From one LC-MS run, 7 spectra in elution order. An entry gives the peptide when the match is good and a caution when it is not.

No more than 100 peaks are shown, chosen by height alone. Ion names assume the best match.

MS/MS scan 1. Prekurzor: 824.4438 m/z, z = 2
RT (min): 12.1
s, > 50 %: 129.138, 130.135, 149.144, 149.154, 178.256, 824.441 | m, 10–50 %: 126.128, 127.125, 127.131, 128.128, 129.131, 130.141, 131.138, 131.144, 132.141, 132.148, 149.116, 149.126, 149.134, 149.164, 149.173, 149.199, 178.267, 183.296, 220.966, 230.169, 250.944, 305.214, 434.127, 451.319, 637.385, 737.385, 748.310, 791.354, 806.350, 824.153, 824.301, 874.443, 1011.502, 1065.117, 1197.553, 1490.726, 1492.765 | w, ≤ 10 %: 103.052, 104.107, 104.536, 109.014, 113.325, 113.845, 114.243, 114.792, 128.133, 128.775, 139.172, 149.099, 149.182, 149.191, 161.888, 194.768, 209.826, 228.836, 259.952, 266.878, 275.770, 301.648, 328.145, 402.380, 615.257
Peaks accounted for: 451.32 [y1+], 637.39 [y3+], 737.39 [b4+], 874.44 [b5+], 1011.50 [b6+], 824.44 [prec++], 305.21 [whole tag], 126.13 [reporter ion], 127.13 [reporter ion], 127.13 [reporter ion], 128.13 [reporter ion], 128.13 [reporter ion], 129.13 [reporter ion], 129.14 [reporter ion], 130.14 [reporter ion], 130.14 [reporter ion], 131.14 [reporter ion], 131.14 [reporter ion], 132.14 [reporter ion], 132.15 [reporter ion]
Shortlist:
1. (tmtpro)-ATMEHHADK(tmtpro): strong
Elemental formula: C58[13C]14H116N16[15N]4O21S
Protein's organism: Mus musculus

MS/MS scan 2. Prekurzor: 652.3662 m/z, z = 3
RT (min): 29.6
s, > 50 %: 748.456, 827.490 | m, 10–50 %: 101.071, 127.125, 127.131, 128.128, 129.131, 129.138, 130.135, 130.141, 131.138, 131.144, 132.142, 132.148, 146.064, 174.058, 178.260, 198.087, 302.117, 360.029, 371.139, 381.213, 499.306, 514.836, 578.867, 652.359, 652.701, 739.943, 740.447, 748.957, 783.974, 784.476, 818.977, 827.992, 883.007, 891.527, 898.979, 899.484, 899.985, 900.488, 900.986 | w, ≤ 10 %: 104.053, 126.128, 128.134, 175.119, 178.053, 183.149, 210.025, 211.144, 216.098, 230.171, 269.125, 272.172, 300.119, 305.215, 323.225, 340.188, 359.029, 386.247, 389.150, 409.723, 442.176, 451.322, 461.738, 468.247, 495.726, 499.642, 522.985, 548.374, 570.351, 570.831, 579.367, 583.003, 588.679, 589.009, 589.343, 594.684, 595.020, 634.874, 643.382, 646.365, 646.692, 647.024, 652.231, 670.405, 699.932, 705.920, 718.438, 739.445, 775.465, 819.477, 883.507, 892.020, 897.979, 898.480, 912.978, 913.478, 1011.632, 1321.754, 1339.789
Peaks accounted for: 175.12 [y1+], 272.17 [y2+], 514.84 [y6++], 578.87 [y7++], 643.38 [y8++], 699.93 [y9++], 748.46 [y10++], 783.97 [y11++], 522.99 [y11+++], 827.49 [y12++], 891.53 [y13++], 594.68 [y13+++], 174.06 [b1+], 302.12 [b2+], 389.15 [b3+], 1011.63 [y6-NH3+], 570.35 [y7-NH3++], 634.87 [y8-NH3++], 739.45 [y10-H2O++], 739.94 [y10-NH3++], 775.47 [y11-NH3++], 818.98 [y12-NH3++], 883.01 [y13-NH3++], 371.14 [b3-H2O+], 442.18 [b4-H2O+], 146.06 [a1+], 646.37 [prec-H2O+++], 183.15 [internal-PL-CO], 198.09 [internal-QS-H2O], 211.14 [internal-PL], 216.10 [internal-QS], 340.19 [internal-PLE], 468.25 [internal-PLEQ], 101.07 [Imm-Q], 104.05 [Imm-M], 305.22 [whole tag], 126.13 [reporter ion], 127.13 [reporter ion], 127.13 [reporter ion], 128.13 [reporter ion], 128.13 [reporter ion], 129.13 [reporter ion], 129.14 [reporter ion], 130.14 [reporter ion], 130.14 [reporter ion], 131.14 [reporter ion], 131.14 [reporter ion], 132.14 [reporter ion], 132.15 [reporter ion], 579.37 [y7++ 13C], 595.02 [y13+++ 13C], 740.45 [y10-NH3++ 13C], 748.96 [y10++ 13C], 784.48 [y11++ 13C], 819.48 [y12-NH3++ 13C], 827.99 [y12++ 13C], 883.51 [y13-NH3++ 13C], 892.02 [y13++ 13C]
Shortlist:
1. (ac)-MQSAPLEQPAK(tmtpro)RPR: very strong
Elemental formula: C78[13C]7H144N24[15N]2O24S
Protein's organism: Mus musculus

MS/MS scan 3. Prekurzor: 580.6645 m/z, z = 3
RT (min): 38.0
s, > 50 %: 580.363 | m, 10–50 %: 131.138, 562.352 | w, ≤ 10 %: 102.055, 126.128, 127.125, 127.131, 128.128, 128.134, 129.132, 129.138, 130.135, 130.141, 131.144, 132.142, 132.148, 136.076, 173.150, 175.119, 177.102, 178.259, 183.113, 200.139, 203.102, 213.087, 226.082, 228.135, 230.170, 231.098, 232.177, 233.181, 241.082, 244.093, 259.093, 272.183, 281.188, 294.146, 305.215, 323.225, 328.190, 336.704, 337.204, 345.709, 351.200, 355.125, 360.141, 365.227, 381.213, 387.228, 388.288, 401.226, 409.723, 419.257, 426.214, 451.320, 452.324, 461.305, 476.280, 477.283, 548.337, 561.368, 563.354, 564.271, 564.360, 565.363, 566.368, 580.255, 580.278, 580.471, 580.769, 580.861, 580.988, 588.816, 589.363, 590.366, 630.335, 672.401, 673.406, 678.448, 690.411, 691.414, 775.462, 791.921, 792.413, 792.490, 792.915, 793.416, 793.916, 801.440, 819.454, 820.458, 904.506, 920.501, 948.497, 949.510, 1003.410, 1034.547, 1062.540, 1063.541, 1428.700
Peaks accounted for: 451.32 [y1+], 565.36 [y2+], 678.45 [y3+], 792.49 [y4+], 419.26 [b1+], 476.28 [b2+], 589.36 [b3+], 690.41 [b4+], 819.45 [b5+], 948.50 [b6+], 1062.54 [b7+], 548.34 [y2-NH3+], 775.46 [y4-NH3+], 904.51 [y5-NH3+], 672.40 [b4-H2O+], 801.44 [b5-H2O+], 561.37 [a3+], 920.50 [a6+], 1034.55 [a7+], 200.14 [internal-NL-CO], 203.10 [internal-TE-CO], 213.09 [internal-TE-H2O], 226.08 [internal-EN-H2O], 228.14 [internal-NL], 231.10 [internal-TE], 241.08 [internal-EE-H2O], 244.09 [internal-EN], 259.09 [internal-EE], 360.14 [internal-TEE], 102.06 [Imm-E], 305.22 [whole tag], 126.13 [reporter ion], 127.13 [reporter ion], 127.13 [reporter ion], 128.13 [reporter ion], 128.13 [reporter ion], 129.13 [reporter ion], 129.14 [reporter ion], 130.14 [reporter ion], 130.14 [reporter ion], 131.14 [reporter ion], 131.14 [reporter ion], 132.14 [reporter ion], 132.15 [reporter ion], 452.32 [y1+ 13C], 477.28 [b2+ 13C], 566.37 [y2+ 13C], 590.37 [b3+ 13C], 673.41 [b4-H2O+ 13C], 691.41 [b4+ 13C], 820.46 [b5+ 13C], 1063.54 [b7+ 13C]
Shortlist:
1. (tmtpro)-NGITEENLNK(tmtpro): very strong
Elemental formula: C62[13C]14H128N16[15N]4O25
Protein's organism: Mus musculus

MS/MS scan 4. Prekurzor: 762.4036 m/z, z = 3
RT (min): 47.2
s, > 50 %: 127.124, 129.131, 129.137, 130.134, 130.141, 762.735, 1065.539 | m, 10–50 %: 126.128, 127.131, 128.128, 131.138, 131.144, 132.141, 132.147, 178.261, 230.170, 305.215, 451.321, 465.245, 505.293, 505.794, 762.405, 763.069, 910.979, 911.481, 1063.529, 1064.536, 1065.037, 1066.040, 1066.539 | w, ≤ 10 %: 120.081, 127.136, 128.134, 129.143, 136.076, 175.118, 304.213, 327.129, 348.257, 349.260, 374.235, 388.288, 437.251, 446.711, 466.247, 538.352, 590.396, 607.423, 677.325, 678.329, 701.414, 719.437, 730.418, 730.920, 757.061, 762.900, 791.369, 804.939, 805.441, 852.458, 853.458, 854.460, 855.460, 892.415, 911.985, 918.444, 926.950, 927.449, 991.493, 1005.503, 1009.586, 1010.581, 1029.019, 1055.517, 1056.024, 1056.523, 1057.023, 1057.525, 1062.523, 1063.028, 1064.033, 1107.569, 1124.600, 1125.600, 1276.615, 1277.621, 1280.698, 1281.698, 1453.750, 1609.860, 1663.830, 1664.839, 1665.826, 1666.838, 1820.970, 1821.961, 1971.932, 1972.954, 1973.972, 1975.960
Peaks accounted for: 451.32 [y1+], 607.42 [y2+], 304.21 [y2++], 1009.59 [y5+], 505.29 [y5++], 1124.60 [y6+], 1280.70 [y8+], 804.94 [y11++], 910.98 [y13++], 465.25 [b1+], 677.33 [b3+], 791.37 [b4+], 892.42 [b5+], 1005.50 [b6+], 1062.52 [b7+], 1276.62 [b9+], 590.40 [y2-NH3+], 719.44 [y3-NH3+], 437.25 [a1+], 762.41 [prec+++], 327.13 [internal-PDN], 305.22 [whole tag], 126.13 [reporter ion], 127.12 [reporter ion], 127.13 [reporter ion], 127.14 [reporter ion], 128.13 [reporter ion], 128.13 [reporter ion], 129.13 [reporter ion], 129.14 [reporter ion], 129.14 [reporter ion], 130.13 [reporter ion], 130.14 [reporter ion], 131.14 [reporter ion], 131.14 [reporter ion], 132.14 [reporter ion], 132.15 [reporter ion], 466.25 [b1+ 13C], 505.79 [y5++ 13C], 678.33 [b3+ 13C], 805.44 [y11++ 13C], 911.48 [y13++ 13C], 911.99 [y13++ 13C2], 1125.60 [y6+ 13C], 1277.62 [b9+ 13C], 1281.70 [y8+ 13C]
Shortlist:
1. (tmtpro)-C(cam)PDNTLGVDC(cam)IERK(tmtpro): very strong
Elemental formula: C83[13C]14H163N23[15N]4O31S2
Protein's organism: Mus musculus

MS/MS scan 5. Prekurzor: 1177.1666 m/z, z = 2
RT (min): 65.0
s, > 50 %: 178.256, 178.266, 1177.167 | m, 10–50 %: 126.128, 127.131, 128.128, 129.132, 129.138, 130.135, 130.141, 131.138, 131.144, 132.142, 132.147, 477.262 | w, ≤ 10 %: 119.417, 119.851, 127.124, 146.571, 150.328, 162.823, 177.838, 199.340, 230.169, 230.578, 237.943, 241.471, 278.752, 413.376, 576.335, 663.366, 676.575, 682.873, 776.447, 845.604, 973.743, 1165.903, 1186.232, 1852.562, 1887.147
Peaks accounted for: 477.26 [b2+], 576.34 [b3+], 663.37 [b4+], 776.45 [b5+], 1177.17 [prec++], 126.13 [reporter ion], 127.12 [reporter ion], 127.13 [reporter ion], 128.13 [reporter ion], 129.13 [reporter ion], 129.14 [reporter ion], 130.14 [reporter ion], 130.14 [reporter ion], 131.14 [reporter ion], 131.14 [reporter ion], 132.14 [reporter ion], 132.15 [reporter ion]
Shortlist:
1. (tmtpro)-GDVSISVEEGK(tmtpro)ENLLR: strong
Elemental formula: C89[13C]14H175N23[15N]4O34
Protein's organism: Mus musculus

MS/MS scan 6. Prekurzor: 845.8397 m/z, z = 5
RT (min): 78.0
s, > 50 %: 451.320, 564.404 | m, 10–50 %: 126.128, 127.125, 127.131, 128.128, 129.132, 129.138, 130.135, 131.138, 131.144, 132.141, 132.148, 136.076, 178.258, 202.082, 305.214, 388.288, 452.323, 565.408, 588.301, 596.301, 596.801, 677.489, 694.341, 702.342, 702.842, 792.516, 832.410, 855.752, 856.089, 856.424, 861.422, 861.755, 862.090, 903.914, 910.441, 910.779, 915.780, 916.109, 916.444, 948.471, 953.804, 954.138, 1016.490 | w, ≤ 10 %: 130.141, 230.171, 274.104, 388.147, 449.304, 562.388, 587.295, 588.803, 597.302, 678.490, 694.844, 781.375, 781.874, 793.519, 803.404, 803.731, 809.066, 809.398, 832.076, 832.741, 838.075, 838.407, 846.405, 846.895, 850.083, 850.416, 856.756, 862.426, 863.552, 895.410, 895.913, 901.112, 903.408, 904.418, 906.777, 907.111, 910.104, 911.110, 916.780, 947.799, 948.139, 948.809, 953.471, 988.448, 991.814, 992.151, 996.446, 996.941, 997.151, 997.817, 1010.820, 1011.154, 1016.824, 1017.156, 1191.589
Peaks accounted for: 451.32 [y1+], 564.40 [y2+], 588.30 [b7++], 694.34 [b9++], 274.10 [internal-DGT], 136.08 [Imm-Y], 305.21 [whole tag], 126.13 [reporter ion], 127.13 [reporter ion], 127.13 [reporter ion], 128.13 [reporter ion], 129.13 [reporter ion], 129.14 [reporter ion], 130.14 [reporter ion], 130.14 [reporter ion], 131.14 [reporter ion], 131.14 [reporter ion], 132.14 [reporter ion], 132.15 [reporter ion], 452.32 [y1+ 13C], 565.41 [y2+ 13C], 588.80 [b7++ 13C], 694.84 [b9++ 13C]
Shortlist:
1. (tmtpro)-QREEQAEPDGTEVADK(tmtpro)AGYLM(ox)GLNSAEM(ox)LK(tmtpro): weak

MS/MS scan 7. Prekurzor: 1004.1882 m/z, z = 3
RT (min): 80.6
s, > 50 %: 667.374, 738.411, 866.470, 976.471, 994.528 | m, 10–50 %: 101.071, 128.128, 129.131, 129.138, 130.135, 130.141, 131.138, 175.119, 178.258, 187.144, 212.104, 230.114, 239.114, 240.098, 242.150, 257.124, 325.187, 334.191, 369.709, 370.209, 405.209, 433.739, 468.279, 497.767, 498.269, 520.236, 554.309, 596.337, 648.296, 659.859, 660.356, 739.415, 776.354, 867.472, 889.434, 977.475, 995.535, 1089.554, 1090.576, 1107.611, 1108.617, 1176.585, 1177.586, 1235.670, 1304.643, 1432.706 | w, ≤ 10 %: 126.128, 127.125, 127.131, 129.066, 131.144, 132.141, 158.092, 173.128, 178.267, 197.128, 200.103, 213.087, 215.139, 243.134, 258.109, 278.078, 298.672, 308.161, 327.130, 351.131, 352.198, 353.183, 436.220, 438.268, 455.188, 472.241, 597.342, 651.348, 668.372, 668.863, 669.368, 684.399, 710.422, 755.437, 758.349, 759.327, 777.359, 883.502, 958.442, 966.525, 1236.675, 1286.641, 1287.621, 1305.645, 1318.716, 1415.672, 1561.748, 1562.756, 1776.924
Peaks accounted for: 175.12 [y1+], 405.21 [y3+], 520.24 [y4+], 648.30 [y5+], 776.35 [y6+], 889.43 [y7+], 976.47 [y8+], 1089.55 [y9+], 1176.59 [y10+], 1304.64 [y11+], 1432.71 [y12+], 1561.75 [y13+], 468.28 [b1+], 596.34 [b2+], 667.37 [b3+], 738.41 [b4+], 866.47 [b5+], 994.53 [b6+], 1107.61 [b7+], 1235.67 [b8+], 158.09 [y1-NH3+], 758.35 [y6-H2O+], 759.33 [y6-NH3+], 436.22 [y7-H2O++], 1286.64 [y11-H2O+], 1287.62 [y11-NH3+], 1415.67 [y12-NH3+], 1318.72 [b9-H2O+], 187.14 [internal-TL-CO], 197.13 [internal-TL-H2O], 200.10 [internal-QA], 212.10 [internal-QT-H2O], 215.14 [internal-TL], 230.11 [internal-QT], 240.10 [internal-EQ-H2O], 242.15 [internal-QL], 243.13 [internal-LE], 257.12 [internal-QQ], 258.11 [internal-EQ], 370.21 [internal-QQL], 472.24 [internal-QTLE], 498.27 [internal-QQLQ], 101.07 [Imm-Q], 126.13 [reporter ion], 127.13 [reporter ion], 127.13 [reporter ion], 128.13 [reporter ion], 129.13 [reporter ion], 129.14 [reporter ion], 130.14 [reporter ion], 130.14 [reporter ion], 131.14 [reporter ion], 131.14 [reporter ion], 132.14 [reporter ion], 597.34 [b2+ 13C], 668.37 [b3+ 13C], 739.42 [b4+ 13C], 777.36 [y6+ 13C], 867.47 [b5+ 13C], 977.48 [y8+ 13C], 995.54 [b6+ 13C], 1108.62 [b7+ 13C], 1177.59 [y10+ 13C], 1236.68 [b8+ 13C], 1305.65 [y11+ 13C], 1562.76 [y13+ 13C]
Shortlist:
1. (tmtpro)-YQAAQQLQTLEQQSISLQQDTER: very strong
Elemental formula: C121[13C]7H209N35[15N]2O46

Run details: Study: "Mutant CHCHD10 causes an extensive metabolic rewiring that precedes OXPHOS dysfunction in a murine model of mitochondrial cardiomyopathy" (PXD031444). Source species: Mus musculus. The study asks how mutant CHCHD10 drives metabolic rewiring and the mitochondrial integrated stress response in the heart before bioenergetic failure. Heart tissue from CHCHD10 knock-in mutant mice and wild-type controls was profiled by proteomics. Recorded for this sample: material: heart. Enzyme: trypsin. Mass spectrometer: Orbitrap Fusion Lumos. Fragmentation method: HCD.